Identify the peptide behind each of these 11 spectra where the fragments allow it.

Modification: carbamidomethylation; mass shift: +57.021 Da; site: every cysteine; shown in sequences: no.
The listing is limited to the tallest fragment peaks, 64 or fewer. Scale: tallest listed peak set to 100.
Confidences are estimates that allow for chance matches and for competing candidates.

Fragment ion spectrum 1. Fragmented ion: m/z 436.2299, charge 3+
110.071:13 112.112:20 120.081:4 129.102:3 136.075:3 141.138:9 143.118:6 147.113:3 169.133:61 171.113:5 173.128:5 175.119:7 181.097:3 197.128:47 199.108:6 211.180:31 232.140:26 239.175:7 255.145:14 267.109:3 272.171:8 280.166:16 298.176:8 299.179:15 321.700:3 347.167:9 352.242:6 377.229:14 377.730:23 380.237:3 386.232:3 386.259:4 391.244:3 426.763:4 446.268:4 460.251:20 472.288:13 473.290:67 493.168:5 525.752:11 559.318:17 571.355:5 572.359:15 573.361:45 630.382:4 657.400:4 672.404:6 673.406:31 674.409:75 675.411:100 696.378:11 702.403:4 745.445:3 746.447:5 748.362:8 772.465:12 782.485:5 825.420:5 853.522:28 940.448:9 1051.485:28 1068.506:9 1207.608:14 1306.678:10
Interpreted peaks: 110.071 is imm. H, 175.119 is y1, 211.180 is a2, 232.140 is y2, 239.175 is b2, 280.166 is y5^2+, 347.167 is y3, 460.251 is y4, 525.752 is y9-H2O^2+, 559.318 is y5, 696.378 is y6, 748.362 is b6, 825.420 is y7, 940.448 is y8, 1051.485 is y9-NH3, 1068.506 is y9, 1306.678 is parent
Shortlist:
1) [+26.0157]-VLQDEHVIDGR 0.75

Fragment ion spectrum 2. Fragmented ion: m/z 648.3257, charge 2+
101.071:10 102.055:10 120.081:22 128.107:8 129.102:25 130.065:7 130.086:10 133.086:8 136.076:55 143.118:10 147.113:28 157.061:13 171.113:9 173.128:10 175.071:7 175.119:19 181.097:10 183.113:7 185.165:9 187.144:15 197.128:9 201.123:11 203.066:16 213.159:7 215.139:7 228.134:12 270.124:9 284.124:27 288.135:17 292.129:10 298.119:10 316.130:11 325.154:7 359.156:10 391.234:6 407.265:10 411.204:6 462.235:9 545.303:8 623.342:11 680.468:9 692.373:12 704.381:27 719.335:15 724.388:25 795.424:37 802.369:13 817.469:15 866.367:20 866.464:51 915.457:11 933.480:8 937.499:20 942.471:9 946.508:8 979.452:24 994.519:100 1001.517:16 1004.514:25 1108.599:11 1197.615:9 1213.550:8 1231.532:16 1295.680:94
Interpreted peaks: nothing assigned
Shortlist: no reliable match

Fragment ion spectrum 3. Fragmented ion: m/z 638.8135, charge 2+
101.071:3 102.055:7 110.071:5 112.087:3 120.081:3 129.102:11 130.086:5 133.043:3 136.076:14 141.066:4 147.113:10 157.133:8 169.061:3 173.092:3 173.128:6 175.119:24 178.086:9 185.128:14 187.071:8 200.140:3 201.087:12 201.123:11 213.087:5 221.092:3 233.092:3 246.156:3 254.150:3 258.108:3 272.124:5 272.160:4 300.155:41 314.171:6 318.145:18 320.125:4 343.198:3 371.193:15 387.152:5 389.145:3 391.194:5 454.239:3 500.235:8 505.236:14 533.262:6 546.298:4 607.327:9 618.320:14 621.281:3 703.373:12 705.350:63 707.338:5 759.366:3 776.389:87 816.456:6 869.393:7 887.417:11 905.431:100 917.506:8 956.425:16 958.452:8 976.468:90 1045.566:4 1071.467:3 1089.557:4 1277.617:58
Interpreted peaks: 102.055 is imm. E, 112.087 is imm. R-NH3, 157.133 is internal IA-CO, 169.061 is b2-H2O, 173.092 is internal AE-CO, 173.128 is internal SL-CO, 175.119 is y1, 185.128 is internal IA, 187.071 is b2, 201.087 is internal AE, 201.123 is internal SL, 272.124 is internal AEA, 272.160 is a3, 300.155 is b3, 314.171 is internal IAE, 343.198 is a4, 371.193 is b4, 391.194 is y3, 500.235 is b5, 505.236 is y4, 618.320 is y5, 705.350 is y6, 759.366 is y7-NH3, 776.389 is y7, 887.417 is y8-H2O, 905.431 is y8, 958.452 is y9-H2O, 976.468 is y9, 1089.557 is y10
Shortlist:
1) ADIAEASLNSER selected as M+1 0.50
2) ADLAEASLNSER selected as M+1 0.50
The I/L forms fit the peaks equally well.

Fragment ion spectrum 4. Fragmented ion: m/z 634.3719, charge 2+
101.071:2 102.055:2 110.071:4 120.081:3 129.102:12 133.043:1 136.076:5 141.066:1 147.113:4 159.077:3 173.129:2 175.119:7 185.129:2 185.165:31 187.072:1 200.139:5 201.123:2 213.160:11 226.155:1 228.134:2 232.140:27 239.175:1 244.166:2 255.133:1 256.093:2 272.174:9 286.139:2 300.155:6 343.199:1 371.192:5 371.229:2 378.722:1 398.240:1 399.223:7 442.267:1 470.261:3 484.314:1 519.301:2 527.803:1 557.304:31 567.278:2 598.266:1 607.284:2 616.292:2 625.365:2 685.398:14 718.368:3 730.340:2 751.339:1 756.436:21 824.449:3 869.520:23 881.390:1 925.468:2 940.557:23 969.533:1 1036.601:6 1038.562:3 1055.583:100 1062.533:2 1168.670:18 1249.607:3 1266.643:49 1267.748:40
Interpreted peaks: 159.077 is internal N[+0.9840]A-CO, 175.119 is y1, 185.129 is internal AL, 185.165 is a2, 187.072 is internal N[+0.9840]A, 200.139 is internal AK, 213.160 is b2, 226.155 is internal KP, 232.140 is y2, 286.139 is internal IDG, 300.155 is internal IN[+0.9840]A, 343.199 is y6^2+, 371.192 is internal N[+0.9840]ALA, 371.229 is a4, 378.722 is y7^2+, 399.223 is b4, 557.304 is y5, 625.365 is parent-H2O^2+, 685.398 is y6, 756.436 is y7, 869.520 is y8, 940.557 is y9, 1036.601 is b10, 1038.562 is y10-NH3, 1055.583 is y10, 1168.670 is y11
Shortlist:
1) VIN[+0.9840]ALAKPIDGR 0.99
Calculated mass: 1266.7296 Da

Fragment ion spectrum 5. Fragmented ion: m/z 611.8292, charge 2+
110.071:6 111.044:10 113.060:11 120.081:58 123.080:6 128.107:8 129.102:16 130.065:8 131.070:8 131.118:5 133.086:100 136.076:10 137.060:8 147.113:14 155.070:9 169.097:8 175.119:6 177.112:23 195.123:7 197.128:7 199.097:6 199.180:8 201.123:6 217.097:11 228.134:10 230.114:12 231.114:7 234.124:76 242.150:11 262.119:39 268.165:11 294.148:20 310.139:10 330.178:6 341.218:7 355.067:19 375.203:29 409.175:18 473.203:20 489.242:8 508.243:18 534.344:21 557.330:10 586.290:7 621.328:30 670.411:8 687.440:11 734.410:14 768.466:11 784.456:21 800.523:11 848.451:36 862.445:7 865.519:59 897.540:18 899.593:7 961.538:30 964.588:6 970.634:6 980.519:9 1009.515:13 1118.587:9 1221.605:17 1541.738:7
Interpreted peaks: 120.081 is imm. F, 129.102 is y1-H2O, 147.113 is y1, 234.124 is a2, 262.119 is b2, 294.148 is y2, 341.218 is internal LNI, 375.203 is b3, 409.175 is y3, 489.242 is b4, 508.243 is y4, 557.330 is y5-CH4SO, 621.328 is y5, 670.411 is y6-CH4SO, 734.410 is y6, 784.456 is y7-CH4SO, 848.451 is y7, 897.540 is y8-CH4SO, 961.538 is y8
Shortlist:
1) NFLNILVDM[+15.9949]K 0.99
Calculated mass: 1221.6427 Da

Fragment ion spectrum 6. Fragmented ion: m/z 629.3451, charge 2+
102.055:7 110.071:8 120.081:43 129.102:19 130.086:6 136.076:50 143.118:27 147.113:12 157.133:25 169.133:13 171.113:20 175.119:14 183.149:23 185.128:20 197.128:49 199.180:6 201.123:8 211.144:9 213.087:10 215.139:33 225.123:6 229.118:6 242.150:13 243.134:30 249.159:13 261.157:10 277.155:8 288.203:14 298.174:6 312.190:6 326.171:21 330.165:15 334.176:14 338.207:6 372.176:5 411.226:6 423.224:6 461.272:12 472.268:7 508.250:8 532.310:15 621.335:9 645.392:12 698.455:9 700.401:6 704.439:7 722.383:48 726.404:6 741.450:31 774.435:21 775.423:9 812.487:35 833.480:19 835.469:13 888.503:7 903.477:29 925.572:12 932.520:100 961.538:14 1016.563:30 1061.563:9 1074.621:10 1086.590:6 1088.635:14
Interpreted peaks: 102.055 is imm. E, 120.081 is imm. F, 169.133 is a2, 175.119 is y1, 197.128 is b2, 298.174 is a3, 312.190 is internal PIT, 326.171 is b3, 423.224 is b4, 508.250 is y4, 621.335 is y5, 722.383 is y6, 835.469 is y7, 932.520 is y8, 1061.563 is y9
Shortlist:
1) [+26.0157]-LGEPITLFGER 0.85
Calculated mass: 1256.6765 Da

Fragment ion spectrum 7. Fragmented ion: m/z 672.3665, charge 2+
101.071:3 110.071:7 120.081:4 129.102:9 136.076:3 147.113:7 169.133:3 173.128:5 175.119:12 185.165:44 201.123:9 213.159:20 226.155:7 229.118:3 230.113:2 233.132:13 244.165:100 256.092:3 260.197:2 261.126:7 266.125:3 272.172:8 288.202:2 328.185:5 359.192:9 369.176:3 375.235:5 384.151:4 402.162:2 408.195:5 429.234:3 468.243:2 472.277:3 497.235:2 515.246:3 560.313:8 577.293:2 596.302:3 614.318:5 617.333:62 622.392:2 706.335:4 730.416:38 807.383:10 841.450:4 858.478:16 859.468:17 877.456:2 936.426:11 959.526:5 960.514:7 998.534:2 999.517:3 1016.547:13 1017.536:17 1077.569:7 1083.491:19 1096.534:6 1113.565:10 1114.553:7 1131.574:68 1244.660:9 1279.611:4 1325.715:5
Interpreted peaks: 101.071 is imm. Q, 173.128 is internal SI-CO, 175.119 is y1, 185.165 is a2, 201.123 is internal SI, 213.159 is b2, 229.118 is internal LN[+0.9840], 230.113 is internal TQ, 288.202 is y2, 328.185 is b3, 375.235 is y3, 402.162 is internal N[+0.9840]GTQ, 468.243 is b5-H2O, 560.313 is y5, 596.302 is b6-H2O, 614.318 is b6, 617.333 is y6, 730.416 is y7, 858.478 is y8, 959.526 is y9, 998.534 is y10-H2O, 999.517 is y10-NH3, 1016.547 is y10, 1113.565 is y11-H2O, 1114.553 is y11-NH3, 1131.574 is y11, 1244.660 is y12
Shortlist:
1) VLN[+0.9840]GTQLGGQSIR 0.99
Calculated mass: 1342.7205 Da

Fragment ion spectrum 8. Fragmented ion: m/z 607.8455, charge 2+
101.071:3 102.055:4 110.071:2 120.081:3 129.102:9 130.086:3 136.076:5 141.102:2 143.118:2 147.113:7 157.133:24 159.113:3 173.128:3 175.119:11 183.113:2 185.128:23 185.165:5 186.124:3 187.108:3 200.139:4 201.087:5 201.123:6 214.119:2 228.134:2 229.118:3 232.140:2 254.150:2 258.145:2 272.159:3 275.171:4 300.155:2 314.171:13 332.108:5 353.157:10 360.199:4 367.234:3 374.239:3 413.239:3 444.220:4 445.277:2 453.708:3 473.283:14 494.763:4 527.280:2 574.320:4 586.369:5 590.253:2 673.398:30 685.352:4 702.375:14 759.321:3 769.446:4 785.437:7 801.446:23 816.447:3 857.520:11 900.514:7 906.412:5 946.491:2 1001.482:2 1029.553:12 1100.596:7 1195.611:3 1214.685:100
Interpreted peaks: 101.071 is imm. Q, 102.055 is imm. E, 129.102 is y1-H2O, 130.086 is y1-NH3, 147.113 is y1, 157.133 is a2, 185.128 is b2, 258.145 is y2-NH3, 275.171 is y2, 300.155 is internal AEV, 314.171 is b3, 374.239 is y3, 413.239 is b4, 445.277 is y4, 574.320 is y5, 685.352 is y6-NH3, 702.375 is y6, 801.446 is y7, 900.514 is y8, 1029.553 is y9, 1100.596 is y10
Shortlist:
1) IAEVVQEAVQK selected as M+1 0.99
Calculated mass: 1212.6714 Da

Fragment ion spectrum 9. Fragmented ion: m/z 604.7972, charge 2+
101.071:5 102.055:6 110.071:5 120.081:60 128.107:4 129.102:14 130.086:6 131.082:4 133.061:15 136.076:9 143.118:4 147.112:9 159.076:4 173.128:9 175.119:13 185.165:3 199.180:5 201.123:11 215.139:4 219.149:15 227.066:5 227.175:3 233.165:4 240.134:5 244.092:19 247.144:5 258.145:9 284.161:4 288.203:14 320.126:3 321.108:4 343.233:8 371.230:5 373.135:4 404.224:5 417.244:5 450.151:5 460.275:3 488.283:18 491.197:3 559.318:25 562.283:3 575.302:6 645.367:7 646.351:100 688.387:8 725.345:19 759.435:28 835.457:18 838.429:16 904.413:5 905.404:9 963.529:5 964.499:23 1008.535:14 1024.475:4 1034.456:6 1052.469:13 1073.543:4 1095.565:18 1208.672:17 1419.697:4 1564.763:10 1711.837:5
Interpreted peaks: 101.071 is imm. Q, 102.055 is imm. E, 120.081 is imm. F, 129.102 is y1-H2O, 130.086 is y1-NH3, 147.112 is y1, 227.066 is b2-NH3, 244.092 is b2, 258.145 is y2-H2O, 371.230 is y3-H2O, 373.135 is b3, 460.275 is y4, 575.302 is y5, 688.387 is y6, 835.457 is y7, 964.499 is y8
Shortlist:
1) DQEFLDAIEK selected as M+1 0.99
Calculated mass: 1206.5768 Da

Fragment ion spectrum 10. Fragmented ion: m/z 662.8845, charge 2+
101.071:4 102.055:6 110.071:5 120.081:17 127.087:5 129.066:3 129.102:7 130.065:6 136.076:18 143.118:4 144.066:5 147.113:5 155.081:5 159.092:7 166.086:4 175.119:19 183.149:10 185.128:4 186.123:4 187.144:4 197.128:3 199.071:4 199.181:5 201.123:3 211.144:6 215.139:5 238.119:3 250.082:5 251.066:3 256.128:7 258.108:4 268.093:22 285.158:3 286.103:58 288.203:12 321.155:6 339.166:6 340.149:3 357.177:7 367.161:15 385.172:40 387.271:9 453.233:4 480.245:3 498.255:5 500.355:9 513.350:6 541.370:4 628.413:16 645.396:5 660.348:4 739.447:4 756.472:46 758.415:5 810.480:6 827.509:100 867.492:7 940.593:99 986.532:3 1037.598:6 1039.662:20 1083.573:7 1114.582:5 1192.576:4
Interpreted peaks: 101.071 is imm. Q, 102.055 is imm. E, 144.066 is a1, 175.119 is y1, 185.128 is internal LA, 258.108 is a2, 268.093 is b2-H2O, 286.103 is b2, 288.203 is y2, 357.177 is a3, 367.161 is b3-H2O, 385.172 is b3, 387.271 is y3, 480.245 is b4-H2O, 498.255 is b4, 500.355 is y4, 628.413 is y5, 739.447 is y6-NH3, 756.472 is y6, 810.480 is y7-NH3, 827.509 is y7, 940.593 is y8, 1039.662 is y9
Shortlist:
1) [+42.0106]-ENVLAQQIVLR 0.75

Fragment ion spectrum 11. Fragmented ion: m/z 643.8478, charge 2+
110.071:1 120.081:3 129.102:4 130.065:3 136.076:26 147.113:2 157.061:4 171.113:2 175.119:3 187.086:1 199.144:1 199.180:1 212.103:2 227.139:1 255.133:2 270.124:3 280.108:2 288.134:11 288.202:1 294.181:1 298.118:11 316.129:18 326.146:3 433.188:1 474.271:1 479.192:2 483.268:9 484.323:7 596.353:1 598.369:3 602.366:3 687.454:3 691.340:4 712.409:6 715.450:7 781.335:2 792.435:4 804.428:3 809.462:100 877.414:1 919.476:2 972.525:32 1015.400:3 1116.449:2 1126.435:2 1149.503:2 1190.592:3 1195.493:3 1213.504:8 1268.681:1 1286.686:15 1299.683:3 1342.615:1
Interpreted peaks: 110.071 is imm. H, 175.119 is y1, 227.139 is a2, 255.133 is b2, 483.268 is y5, 596.353 is y6, 691.340 is b6, 804.428 is b7, 919.476 is y9, 1286.686 is parent
Shortlist:
1) [+26.0157]-DLLDAHIPPGGR 0.35

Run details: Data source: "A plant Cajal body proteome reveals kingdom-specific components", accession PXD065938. Sample from Nicotiana benthamiana. Peptides were produced with trypsin as the protease. Multiply charged fragments may be listed at their singly charged m/z, since the data were charge-deconvoluted.